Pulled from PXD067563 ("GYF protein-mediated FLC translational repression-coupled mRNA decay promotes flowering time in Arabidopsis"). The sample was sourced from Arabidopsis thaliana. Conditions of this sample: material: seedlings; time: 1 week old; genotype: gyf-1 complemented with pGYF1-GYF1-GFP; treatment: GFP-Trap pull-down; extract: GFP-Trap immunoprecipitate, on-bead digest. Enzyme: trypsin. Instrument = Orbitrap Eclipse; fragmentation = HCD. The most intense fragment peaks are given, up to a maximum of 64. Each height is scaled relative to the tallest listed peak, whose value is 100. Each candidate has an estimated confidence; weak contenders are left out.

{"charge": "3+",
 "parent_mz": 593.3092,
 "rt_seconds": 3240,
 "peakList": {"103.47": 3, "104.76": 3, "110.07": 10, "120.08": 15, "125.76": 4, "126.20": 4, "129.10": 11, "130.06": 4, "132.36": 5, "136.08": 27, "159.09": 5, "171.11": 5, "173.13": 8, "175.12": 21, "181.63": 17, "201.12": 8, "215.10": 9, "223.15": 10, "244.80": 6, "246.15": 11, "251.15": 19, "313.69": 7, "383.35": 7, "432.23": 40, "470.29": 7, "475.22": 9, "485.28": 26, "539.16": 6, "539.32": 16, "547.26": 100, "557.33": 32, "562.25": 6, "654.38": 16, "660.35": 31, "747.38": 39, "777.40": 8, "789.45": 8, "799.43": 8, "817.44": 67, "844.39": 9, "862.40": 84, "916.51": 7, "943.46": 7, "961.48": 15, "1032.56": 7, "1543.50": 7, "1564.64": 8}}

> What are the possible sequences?
KLVESPYVDSIDWAR, high

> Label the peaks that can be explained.
175.12 [y1], 246.15 [y2], 432.23 [y3], 547.26 [y4], 660.35 [y5], 747.38 [y6], 862.40 [y7], 961.48 [y8], 470.29 [b4], 557.33 [b5], 654.38 [b6], 817.44 [b7], 916.51 [b8], 844.39 [y7-H2O], 943.46 [y8-H2O], 539.32 [b5-H2O], 799.43 [b7-H2O], 789.45 [a7], 173.13 [int SI-CO], 201.12 [int SI], 215.10 [int VD], 475.22 [int PYVD], 136.08 [immonium Y], 159.09 [immonium W]

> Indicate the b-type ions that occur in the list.
b4, b5, b6, b7 and b8.

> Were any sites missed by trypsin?
Count: 1. Location: after K1.

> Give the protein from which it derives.
6-phosphogluconolactonase 3, chloroplastic (PGL3, Q84WW2), residues 129 to 143 (not unique: other genes encoding it, 2).

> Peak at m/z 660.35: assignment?
Assignment for m/z 660.35: y5, i.e. the last 5 residues (IDWAR), charge 1+.